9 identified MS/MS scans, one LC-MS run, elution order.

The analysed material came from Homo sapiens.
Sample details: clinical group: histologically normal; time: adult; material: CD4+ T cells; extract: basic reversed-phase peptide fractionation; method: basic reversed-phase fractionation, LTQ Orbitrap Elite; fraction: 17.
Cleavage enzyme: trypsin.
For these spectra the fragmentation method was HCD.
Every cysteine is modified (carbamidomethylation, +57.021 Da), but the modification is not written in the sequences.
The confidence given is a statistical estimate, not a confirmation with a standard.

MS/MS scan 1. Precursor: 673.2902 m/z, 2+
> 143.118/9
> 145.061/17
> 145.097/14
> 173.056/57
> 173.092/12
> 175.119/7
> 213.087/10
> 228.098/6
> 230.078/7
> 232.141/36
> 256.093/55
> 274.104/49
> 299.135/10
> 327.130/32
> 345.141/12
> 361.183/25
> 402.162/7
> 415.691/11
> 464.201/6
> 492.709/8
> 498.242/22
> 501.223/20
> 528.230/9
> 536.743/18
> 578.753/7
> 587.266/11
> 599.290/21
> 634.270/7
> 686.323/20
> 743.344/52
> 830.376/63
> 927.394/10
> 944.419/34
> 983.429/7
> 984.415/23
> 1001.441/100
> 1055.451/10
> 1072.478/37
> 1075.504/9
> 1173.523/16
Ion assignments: y10+ = 1001.441, y8+ = 830.376, b1+ = 173.056, b2-H2O+ = 256.093, y7+ = 743.344, b2+ = 274.104, y11+ = 1072.478, y2+ = 232.141, y9+ = 944.419, b3-H2O+ = 327.130, y3+ = 361.183, y10-NH3+ = 984.415, y4+ = 498.242, y5+ = 599.290, y10++ = 501.223, y6+ = 686.323, y11++ = 536.743, a1+ = 145.061, y12+ = 1173.523, internal-TA-CO = 145.097, internal-TA = 173.092, b3+ = 345.141, y8++ = 415.691, y12++ = 587.266, y11-NH3+ = 1055.451, y9-NH3+ = 927.394, y11-NH3++ = 528.230, y10-NH3++ = 492.709, y1+ = 175.119, y12-NH3++ = 578.753, y10-H2O+ = 983.429, b4+ = 402.162, y9-NH3++ = 464.201
ID: (carb)-ETAGNSGSTHEGR [0.99]
Mods: carbamylation on the N-terminus
Molecular formula: C50H80N20O24
Intensity explained: 93%
Source protein: Spermatogenesis-defective protein 39 homolog (VIPAS39, Q9H9C1)
Residues: 73-85
Order taken from the database: none

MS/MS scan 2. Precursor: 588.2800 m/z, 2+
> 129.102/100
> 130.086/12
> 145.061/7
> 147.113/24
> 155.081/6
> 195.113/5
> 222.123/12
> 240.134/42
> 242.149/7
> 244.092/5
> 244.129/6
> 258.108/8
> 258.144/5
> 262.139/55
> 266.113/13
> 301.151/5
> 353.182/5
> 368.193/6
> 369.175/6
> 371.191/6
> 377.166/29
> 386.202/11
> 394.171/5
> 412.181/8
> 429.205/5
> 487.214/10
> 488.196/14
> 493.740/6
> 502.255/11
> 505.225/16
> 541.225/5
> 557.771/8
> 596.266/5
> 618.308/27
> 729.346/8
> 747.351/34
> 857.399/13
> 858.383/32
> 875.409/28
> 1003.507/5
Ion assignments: y1-H2O+ = 129.102, y2+ = 262.139, y6+ = 747.351, y7-NH3+ = 858.383, y3+ = 377.166, y7+ = 875.409, y5+ = 618.308, y1+ = 147.113, y4+ = 505.225, y4-NH3+ = 488.196, y7-H2O+ = 857.399, y1-NH3+ = 130.086, y8++ = 502.255, internal-KQE = 386.202, y4-H2O+ = 487.214, y6-H2O+ = 729.346, b3-NH3+ = 412.181, internal-QE = 258.108, internal-LQ = 242.149, a1+ = 145.061, internal-KQE-H2O = 368.193, internal-QEL = 371.191, y2-H2O+ = 244.129, y8-NH3++ = 493.740, b3+ = 429.205, y8+ = 1003.507, internal-QD = 244.092, b4-NH3+ = 541.225, internal-QEL-H2O = 353.182, b2+ = 301.151
ID: (carb)-EKQELQDDK [0.99]
Mods: carbamylation on the N-terminus
Molecular formula: C47H78N14O21
Intensity explained: 83%
Source protein: Nucleoprotein TPR (TPR, P12270)
Residues: 1014-1022
Order taken from the database: none

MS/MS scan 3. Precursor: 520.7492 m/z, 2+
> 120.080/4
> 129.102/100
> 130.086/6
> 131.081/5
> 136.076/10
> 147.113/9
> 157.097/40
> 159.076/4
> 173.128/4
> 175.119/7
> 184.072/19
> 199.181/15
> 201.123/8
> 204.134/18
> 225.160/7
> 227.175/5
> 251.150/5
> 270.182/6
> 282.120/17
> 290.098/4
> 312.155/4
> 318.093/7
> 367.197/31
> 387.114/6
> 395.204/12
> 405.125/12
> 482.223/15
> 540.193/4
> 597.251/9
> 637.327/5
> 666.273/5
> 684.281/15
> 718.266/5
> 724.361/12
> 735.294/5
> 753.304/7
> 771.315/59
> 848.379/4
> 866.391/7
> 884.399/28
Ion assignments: a1+ = 129.102, y7+ = 771.315, b1+ = 157.097, y3+ = 367.197, y8+ = 884.399, y2+ = 204.134, y4+ = 482.223, y6+ = 684.281, internal-SSDD = 405.125, Y immonium = 136.076, y1+ = 147.113, y5+ = 597.251, internal-LS = 201.123, y7-H2O+ = 753.304, y8-H2O+ = 866.391, internal-SDD = 318.093, y1-NH3+ = 130.086, b2+ = 270.182, y6-H2O+ = 666.273, internal-LS-CO = 173.128, internal-SSD = 290.098
ID: (carb)-ILSSDDYGK [0.99]
Mods: carbamylation on the N-terminus
Molecular formula: C44H69N11O18
Intensity explained: 74%
Source protein: Spectrin beta chain, non-erythrocytic 1 (SPTBN1, Q01082)
Residues: 660-668
Order taken from the database: none

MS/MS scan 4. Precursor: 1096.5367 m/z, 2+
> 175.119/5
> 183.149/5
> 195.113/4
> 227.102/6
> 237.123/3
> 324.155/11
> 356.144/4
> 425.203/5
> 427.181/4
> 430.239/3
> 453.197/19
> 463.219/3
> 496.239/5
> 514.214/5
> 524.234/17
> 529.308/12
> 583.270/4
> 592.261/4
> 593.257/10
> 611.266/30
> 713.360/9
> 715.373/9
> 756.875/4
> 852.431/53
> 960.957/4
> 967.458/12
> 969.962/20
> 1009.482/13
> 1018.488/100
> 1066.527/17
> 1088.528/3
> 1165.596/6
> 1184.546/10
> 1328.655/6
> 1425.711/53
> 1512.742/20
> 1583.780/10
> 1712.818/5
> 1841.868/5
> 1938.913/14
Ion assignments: y19++ = 1018.488, y13+ = 1425.711, y8+ = 852.431, internal-PPEEAS = 611.266, y14+ = 1512.742, y18++ = 969.962, internal-PPEE = 453.197, y10+ = 1066.527, internal-PPEEA = 524.234, y18+ = 1938.913, b19++ = 1009.482, y5+ = 529.308, y9+ = 967.458, internal-PPE = 324.155, y15+ = 1583.780, y13++ = 713.360, y7+ = 715.373, y11+ = 1165.596, internal-PE = 227.102, y12+ = 1328.655, y16+ = 1712.818, y1+ = 175.119, internal-PEEAS = 514.214, y17+ = 1841.868, internal-PEE = 356.144, y18-H2O++ = 960.957, y14++ = 756.875, internal-PP = 195.113, internal-PEEA = 427.181
ID: (carb)-LPPEEASPYVVDHGESGPLR [0.99]
Mods: carbamylation on the N-terminus
Molecular formula: C96H146N26O33
Intensity explained: 90%
Source protein: Protein transport protein Sec24C (SEC24C, P53992)
Residues: 405-424
Order taken from the database: G14-E15, S16-L19

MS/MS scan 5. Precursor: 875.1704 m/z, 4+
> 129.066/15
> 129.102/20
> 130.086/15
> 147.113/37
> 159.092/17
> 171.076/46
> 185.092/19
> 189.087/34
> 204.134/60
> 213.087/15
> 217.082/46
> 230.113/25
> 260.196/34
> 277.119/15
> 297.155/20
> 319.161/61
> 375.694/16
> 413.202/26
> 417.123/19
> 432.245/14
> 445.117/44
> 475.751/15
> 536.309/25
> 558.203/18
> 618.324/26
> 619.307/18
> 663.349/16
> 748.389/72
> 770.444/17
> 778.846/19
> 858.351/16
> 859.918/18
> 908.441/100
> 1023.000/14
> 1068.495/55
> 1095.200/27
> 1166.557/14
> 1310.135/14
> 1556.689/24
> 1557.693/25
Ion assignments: y15++ = 908.441, y6+ = 748.389, b2+ = 217.082, y1+ = 147.113, y2+ = 260.196, a2+ = 189.087, internal-DPSL = 413.202, y4+ = 536.309, internal-QPA = 297.155, y1-H2O+ = 129.102, y14++ = 859.918, internal-PSLDLH = 663.349, y1-NH3+ = 130.086, y23++ = 1310.135, y17++ = 1023.000, b11+ = 1166.557
ID: TDPSLDLHSLSSAETQPAQEELREDPDFEIK [0.90]
Mods: none
Molecular formula: C149H233N39O58
Intensity explained: 45%
Source protein: Protein 4.1 (EPB41, P11171)
Residues: 141-171
Order taken from the database: T1-D2, P3-H8, S9-S11, S12-E14, T15-Q16, A18-D25, P26-D27, F28-E29

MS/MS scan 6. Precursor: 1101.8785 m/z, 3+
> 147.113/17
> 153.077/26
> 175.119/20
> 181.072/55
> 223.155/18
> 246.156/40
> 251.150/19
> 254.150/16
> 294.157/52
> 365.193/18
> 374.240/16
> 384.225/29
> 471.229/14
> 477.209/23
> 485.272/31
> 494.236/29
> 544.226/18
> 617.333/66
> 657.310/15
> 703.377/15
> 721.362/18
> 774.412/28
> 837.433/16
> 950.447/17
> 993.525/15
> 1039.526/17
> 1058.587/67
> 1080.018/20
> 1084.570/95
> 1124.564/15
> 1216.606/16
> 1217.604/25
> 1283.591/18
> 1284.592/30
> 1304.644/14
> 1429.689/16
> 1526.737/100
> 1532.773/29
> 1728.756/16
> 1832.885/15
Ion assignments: y13+ = 1526.737, b1+ = 181.072, b2+ = 294.157, b4+ = 494.236, a1+ = 153.077, b10+ = 1217.604, b6+ = 721.362, b3+ = 365.193, y1+ = 147.113, y9+ = 1039.526, y7+ = 837.433, y12+ = 1429.689
ID: (carb)-HIAELNPYVHVTSSSVPFNETTDLSFLDK [0.90]
Mods: carbamylation on the N-terminus
Molecular formula: C148H223N37O49
Intensity explained: 35%
Source protein: Ubiquitin-like modifier-activating enzyme 6 (UBA6, A0AVT1)
Residues: 125-153
Order taken from the database: L5-N6, P7-H10, V11-V16, F18-E20, D23-D28

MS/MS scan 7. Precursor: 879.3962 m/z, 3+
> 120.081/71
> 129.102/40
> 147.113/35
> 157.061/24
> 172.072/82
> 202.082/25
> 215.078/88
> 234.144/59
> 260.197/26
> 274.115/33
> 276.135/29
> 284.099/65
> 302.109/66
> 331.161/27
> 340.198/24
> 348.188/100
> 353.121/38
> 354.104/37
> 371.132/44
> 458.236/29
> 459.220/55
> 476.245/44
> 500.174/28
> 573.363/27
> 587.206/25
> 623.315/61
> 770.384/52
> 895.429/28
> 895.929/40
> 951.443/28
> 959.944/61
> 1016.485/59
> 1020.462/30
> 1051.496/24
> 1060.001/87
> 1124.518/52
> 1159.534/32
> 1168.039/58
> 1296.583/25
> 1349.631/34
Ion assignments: y3+ = 348.188, b2+ = 215.078, y17++ = 1060.001, F immonium = 120.081, b3+ = 302.109, b3-H2O+ = 284.099, y5+ = 623.315, y15++ = 959.944, y2+ = 234.144, y16++ = 1016.485, y19++ = 1168.039, y4-NH3+ = 459.220, y18++ = 1124.518, y6+ = 770.384, y4+ = 476.245, b4-H2O+ = 371.132, y14++ isotope = 895.929, y1-H2O+ = 129.102, y1+ = 147.113, a3+ = 274.115, y19-NH3++ = 1159.534, internal-FQ = 276.135, y4-H2O+ = 458.236, b5-H2O+ = 500.174, y14++ = 895.429, y3-NH3+ = 331.161, b6-H2O+ = 587.206, internal-NS = 202.082, y17-NH3++ = 1051.496
ID: (carb)-GNSSESIEAIREYEEEFFQNSK [0.99]
Mods: carbamylation on the N-terminus
Molecular formula: C112H166N30O44
Intensity explained: 79%
Source protein: Dynamin-like GTPase OPA1, mitochondrial (OPA1, O60313)
Residues: 506-527
Order taken from the database: G1-N2, A9-E16

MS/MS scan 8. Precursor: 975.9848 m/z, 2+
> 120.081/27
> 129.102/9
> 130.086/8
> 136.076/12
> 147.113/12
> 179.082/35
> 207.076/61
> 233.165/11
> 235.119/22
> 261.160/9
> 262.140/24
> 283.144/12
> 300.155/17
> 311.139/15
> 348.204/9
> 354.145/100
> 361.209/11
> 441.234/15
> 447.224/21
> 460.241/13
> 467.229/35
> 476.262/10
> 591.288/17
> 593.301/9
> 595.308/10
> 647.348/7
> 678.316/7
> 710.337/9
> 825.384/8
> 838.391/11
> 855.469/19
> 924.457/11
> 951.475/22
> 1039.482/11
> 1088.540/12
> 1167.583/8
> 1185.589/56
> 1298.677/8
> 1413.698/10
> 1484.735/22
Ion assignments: b2+ = 354.145, b1+ = 207.076, y10+ = 1185.589, a1+ = 179.082, b3+ = 467.229, F immonium = 120.081, y2+ = 262.140, y13+ = 1484.735, internal-PH = 235.119, y8+ = 951.475, internal-FIAD = 447.224, internal-PHLQD = 591.288, internal-IAD = 300.155, Y immonium = 136.076, y1+ = 147.113, y9+ = 1088.540, y7+ = 838.391, y3+ = 361.209, internal-FI-CO = 233.165, internal-PHLQ = 476.262, y5+ = 595.308, y12+ = 1413.698, internal-FI = 261.160, y1-H2O+ = 129.102, y10++ = 593.301, y6+ = 710.337, internal-LPH = 348.204, y11+ = 1298.677, y10-H2O+ = 1167.583, y1-NH3+ = 130.086, internal-PHLQDS = 678.316
ID: (carb)-YFIADLPHLQDSFVDK [0.99]
Mods: carbamylation on the N-terminus
Molecular formula: C91H131N21O27
Intensity explained: 85%
Source protein: Integrator complex subunit 4 (INTS4, Q96HW7)
Residues: 764-779
Order taken from the database: S12-F13

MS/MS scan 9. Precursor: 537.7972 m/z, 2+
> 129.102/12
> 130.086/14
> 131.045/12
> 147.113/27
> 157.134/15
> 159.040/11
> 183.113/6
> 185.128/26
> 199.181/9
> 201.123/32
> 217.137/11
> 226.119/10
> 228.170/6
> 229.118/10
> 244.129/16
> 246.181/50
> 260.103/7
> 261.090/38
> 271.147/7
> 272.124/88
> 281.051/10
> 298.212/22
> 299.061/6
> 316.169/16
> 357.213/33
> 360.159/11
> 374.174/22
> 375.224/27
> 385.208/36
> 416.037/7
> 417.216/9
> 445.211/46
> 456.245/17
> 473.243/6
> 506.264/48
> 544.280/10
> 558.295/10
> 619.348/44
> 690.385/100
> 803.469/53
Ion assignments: y6+ = 690.385, b2+ = 272.124, y7+ = 803.469, y2+ = 246.181, y4+ = 506.264, internal-ALME = 445.211, y5+ = 619.348, internal-ME = 261.090, b3+ = 385.208, a3+ = 357.213, internal-EV-CO = 201.123, y3+ = 375.224, y1+ = 147.113, internal-LA = 185.128, internal-ILA = 298.212, internal-LME = 374.174, b4+ = 456.245, a2+ = 244.129, internal-ALM = 316.169, internal-LA-CO = 157.134, y1-NH3+ = 130.086, y1-H2O+ = 129.102, a1+ = 131.045, b1+ = 159.040, internal-MEV = 360.159, internal-EV = 229.118, internal-LMEV = 473.243, y2-H2O+ = 228.170
ID: (carb)-DILALMEVK [0.99]
Mods: carbamylation on the N-terminus
Molecular formula: C47H83N11O15S
Intensity explained: 89%
Source protein: THAP domain-containing protein 11 (THAP11, Q96EK4)
Residues: 266-274
Order taken from the database: none